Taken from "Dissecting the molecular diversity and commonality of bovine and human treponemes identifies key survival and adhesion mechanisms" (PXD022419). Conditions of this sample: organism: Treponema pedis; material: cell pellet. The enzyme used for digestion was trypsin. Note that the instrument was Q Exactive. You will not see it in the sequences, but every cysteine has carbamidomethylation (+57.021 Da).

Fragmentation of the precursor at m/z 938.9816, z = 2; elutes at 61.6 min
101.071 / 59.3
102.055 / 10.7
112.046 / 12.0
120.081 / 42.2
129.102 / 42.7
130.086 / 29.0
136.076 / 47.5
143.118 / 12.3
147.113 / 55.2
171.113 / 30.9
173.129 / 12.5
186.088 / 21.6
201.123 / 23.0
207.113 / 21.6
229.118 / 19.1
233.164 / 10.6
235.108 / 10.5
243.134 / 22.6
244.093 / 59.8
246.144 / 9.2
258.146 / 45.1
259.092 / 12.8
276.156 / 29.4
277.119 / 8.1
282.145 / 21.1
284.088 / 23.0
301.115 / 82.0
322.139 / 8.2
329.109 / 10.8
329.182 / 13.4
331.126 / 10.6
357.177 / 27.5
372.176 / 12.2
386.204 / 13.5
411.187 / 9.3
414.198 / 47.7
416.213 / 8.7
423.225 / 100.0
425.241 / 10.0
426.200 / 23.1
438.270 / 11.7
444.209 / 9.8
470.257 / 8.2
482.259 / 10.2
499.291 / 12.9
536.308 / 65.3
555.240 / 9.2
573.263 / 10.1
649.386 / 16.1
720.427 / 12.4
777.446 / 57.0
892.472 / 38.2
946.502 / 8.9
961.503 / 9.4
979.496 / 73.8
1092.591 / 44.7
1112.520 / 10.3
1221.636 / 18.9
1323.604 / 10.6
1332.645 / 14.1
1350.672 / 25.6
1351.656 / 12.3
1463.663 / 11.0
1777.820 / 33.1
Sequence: IDQGLEELSDGAIIFEK
Confidence in the match: very strong, 99%
Elemental formula: C83H133N19O30; Precursor mass error: +1.1 ppm; Explained intensity: 75%; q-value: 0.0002; Protein: Filament protein A (cfpA, S6A2D1); Location: 166-182
Fragment assignments:
147.113: y1
276.156: y2
423.225: y3
536.308: y4
649.386: y5
720.427: y6
777.446: y7
892.472: y8
979.496: y9
1092.591: y10
1221.636: y11
1350.672: y12
229.118: b2
357.177: b3
414.198: b4
129.102: y1-H2O
130.086: y1-NH3
258.146: y2-H2O
961.503: y9-H2O
1332.645: y12-H2O
201.123: a2
329.182: a3
386.204: a4
143.118: GL-CO internal
171.113: GL internal
186.088: QG internal
243.134: LE internal
244.093: DQ internal
259.092: EE internal
277.119: FE internal
301.115: DQG internal
331.126: SDGA internal
372.176: LEE internal
101.071: Imm-Q
102.055: Imm-E
120.081: Imm-F